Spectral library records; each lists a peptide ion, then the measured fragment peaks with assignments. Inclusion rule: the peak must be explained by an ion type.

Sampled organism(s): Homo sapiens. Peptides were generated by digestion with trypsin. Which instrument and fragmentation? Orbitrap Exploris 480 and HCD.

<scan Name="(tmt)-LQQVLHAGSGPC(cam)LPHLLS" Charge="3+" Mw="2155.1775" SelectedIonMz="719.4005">
<Mz>110.07 133.04 201.12 207.12 209.10 227.18 230.17 235.12 343.26 348.20 471.31 474.80 538.82 566.33 571.37 573.34 582.34 599.37 601.85 610.85 670.45 698.44 739.39 783.53 795.93 796.44 811.52</Mz>
<height>100 14 9 26 5 4 38 34 10 12 11 19 14 8 7 6 11 36 14 34 8 38 36 6 14 17 51</height>
<ann>"Imm-H" "Imm-C(cam)" "y_2-H2O" "int PH-CO" "int HA" "int LL" "cleaved tag" "int PH" "b_1" "int LPH" "b_2" "b_6²⁺" "b_8²⁺" "y_5" "a_3" "b_9-H2O²⁺" "b_9²⁺" "b_3" "b_10-H2O²⁺" "b_10²⁺" "a_4" "b_4" "b_12²⁺" "a_5" "b_13²⁺" "b_13²⁺ isotope" "b_5"</ann>
</scan>
Confidence in the match: 0.99

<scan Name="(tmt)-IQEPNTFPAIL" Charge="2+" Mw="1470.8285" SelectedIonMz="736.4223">
<Mz>120.08 230.17 245.19 282.18 295.14 313.15 315.26 343.25 413.28 471.31 572.36 600.35 697.41 811.45 884.50 894.49 912.50 1031.58 1041.57 1059.57 1227.66 1228.66</Mz>
<height>97 56 20 24 19 7 12 20 14 35 23 100 6 33 19 35 48 23 10 26 4 5</height>
<ann>"Imm-F" "cleaved tag" "y_2" "int PAI" "int PNT-H2O" "int PNT" "a_1" "b_1" "y_4" "b_2" "a_3" "b_3" "b_4" "b_5" "a_6" "b_6-H2O" "b_6" "a_7" "b_7-H2O" "b_7" "b_9" "b_9 isotope"</ann>
</scan>
Confidence in the match: 0.99

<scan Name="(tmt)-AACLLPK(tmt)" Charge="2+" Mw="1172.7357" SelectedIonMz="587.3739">
<Mz>230.17 273.21 288.14 301.21 344.25 372.24 376.28 447.26 473.33 475.25 578.37 673.43 699.50 701.42 802.50 873.54</Mz>
<height>47 10 2 17 5 13 22 3 100 30 2 9 4 57 7 10</height>
<ann>"cleaved tag" "a_1" "int ACL" "b_1" "a_2" "b_2" "y_1" "a_3" "y_2" "b_3" "parent-H2O²⁺" "a_5" "y_4" "b_5" "y_5" "y_6"</ann>
</scan>
Confidence in the match: 0.95